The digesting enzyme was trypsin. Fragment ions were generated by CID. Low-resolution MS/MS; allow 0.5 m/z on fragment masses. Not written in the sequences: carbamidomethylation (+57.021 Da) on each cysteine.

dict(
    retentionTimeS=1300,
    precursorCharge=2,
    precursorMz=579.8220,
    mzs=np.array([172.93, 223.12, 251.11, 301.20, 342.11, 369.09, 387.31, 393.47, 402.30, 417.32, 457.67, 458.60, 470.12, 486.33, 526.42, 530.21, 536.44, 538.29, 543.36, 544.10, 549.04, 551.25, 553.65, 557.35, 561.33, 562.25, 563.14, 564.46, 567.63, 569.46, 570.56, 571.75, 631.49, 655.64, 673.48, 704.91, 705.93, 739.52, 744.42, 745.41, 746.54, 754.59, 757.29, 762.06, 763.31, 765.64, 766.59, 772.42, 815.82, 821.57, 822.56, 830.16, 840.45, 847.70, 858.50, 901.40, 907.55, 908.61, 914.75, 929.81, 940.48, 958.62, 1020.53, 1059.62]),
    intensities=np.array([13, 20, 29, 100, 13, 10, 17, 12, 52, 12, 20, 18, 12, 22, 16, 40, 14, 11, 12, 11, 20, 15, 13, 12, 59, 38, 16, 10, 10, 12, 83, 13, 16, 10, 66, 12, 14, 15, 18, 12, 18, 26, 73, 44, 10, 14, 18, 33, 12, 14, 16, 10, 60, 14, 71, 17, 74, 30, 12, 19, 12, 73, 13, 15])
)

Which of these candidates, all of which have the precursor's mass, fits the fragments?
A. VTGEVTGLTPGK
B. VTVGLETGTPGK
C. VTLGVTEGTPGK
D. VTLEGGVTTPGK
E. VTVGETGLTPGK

VTGEVTGLTPGK (A). The counts of b and y ions that match are 12 for A, 8 for B, 9 for C, 8 for D and 9 for E.

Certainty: almost certain, 99%
Peaks accounted for: 301.20 y3; 570.56 precursor-H2O^2+; 958.62 y10; 858.50 b9; 673.48 y7; 840.45 b9-H2O; 402.30 y4; 530.21 y11^2+; 772.42 y8; 486.33 b5; 387.31 b4; 901.40 y9; 739.52 b8-H2O; 1059.62 y11